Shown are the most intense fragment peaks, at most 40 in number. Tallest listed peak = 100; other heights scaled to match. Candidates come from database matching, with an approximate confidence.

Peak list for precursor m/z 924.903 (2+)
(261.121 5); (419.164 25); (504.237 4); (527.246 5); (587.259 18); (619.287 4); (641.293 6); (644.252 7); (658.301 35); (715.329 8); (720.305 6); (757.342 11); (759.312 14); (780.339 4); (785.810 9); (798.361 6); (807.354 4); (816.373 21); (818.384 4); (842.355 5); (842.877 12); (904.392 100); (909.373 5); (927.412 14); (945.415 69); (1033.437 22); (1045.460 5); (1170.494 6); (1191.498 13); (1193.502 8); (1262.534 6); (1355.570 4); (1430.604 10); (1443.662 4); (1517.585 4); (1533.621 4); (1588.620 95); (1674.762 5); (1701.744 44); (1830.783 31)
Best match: STETPAAGTEPSTDDGAIE
Confidence in the match: 0.99
Mods: none | Explained intensity: 57% | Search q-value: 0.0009 | Taxon: Caenorhabditis elegans | Stretches of unproven order: S1-T4, P5-A6, P11-S12, T13-D14, D15-I18
Peak identities:
904.392,y_9
945.415,b_10
1701.744,b_18
658.301,b_7
1033.437,y_10
816.373,b_9
587.259,b_6
927.412,b_10-18
1191.498,y_12
1430.604,y_15
715.329,b_8
1262.534,y_13
720.305,y_7
798.361,b_9-18
527.246,int PAAGTE
504.237,y_5

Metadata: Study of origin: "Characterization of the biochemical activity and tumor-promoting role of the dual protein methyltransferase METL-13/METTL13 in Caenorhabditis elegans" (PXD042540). Sampled organism(s): Caenorhabditis elegans. The study tests whether the C. elegans METTL13 ortholog METL-13 methylates elongation factor EEF-1A at the N-terminal G2 and at K55, as the human enzyme does. EEF-1A was enriched from wild-type and metl-13(tm6870) mutant worm extracts, and its methylation was measured by LC-MS/MS. The enzyme used for digestion was Glu-C.